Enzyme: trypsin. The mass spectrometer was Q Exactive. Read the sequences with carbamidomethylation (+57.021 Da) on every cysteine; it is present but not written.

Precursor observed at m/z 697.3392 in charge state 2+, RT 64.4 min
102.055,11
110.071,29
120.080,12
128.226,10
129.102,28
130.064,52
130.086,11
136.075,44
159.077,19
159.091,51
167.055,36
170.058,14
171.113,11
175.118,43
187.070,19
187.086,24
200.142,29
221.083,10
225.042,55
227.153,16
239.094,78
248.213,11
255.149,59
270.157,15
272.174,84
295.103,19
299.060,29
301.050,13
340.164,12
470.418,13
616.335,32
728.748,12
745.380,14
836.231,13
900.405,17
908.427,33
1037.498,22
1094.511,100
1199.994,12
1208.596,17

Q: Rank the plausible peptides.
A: WLGEYEAELQR
Confidence: high, 99%

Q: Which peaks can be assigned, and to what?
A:
- imm. E, 102.055
- imm. Y, 136.075
- imm. W, 159.091
- y1+, 175.118
- a2+, 272.174
- y5+, 616.335
- y6+, 745.380
- y8+, 1037.498
- y9+, 1094.511

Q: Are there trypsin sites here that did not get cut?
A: Missed cleavages: none.